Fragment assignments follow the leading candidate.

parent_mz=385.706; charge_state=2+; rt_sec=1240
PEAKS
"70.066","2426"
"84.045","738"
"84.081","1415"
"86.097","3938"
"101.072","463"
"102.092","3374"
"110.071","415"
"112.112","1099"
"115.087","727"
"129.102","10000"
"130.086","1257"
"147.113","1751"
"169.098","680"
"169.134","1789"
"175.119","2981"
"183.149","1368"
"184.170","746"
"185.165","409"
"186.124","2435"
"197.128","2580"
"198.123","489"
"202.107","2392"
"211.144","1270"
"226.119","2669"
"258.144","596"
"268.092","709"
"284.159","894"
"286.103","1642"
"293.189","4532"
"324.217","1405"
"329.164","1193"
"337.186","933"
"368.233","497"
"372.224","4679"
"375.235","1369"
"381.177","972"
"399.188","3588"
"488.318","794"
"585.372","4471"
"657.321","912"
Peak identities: -
Plausible peptides: not identified

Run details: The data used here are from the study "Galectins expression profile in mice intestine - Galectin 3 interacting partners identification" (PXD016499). Species sampled: Mus musculus. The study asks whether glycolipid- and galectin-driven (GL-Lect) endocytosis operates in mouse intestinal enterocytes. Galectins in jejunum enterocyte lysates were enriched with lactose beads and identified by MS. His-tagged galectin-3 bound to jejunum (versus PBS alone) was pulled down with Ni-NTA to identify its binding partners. The sample: strain: C57BL/6; material: jejunum enterocytes. Enzyme used for proteolysis: trypsin. Fragmentation = HCD.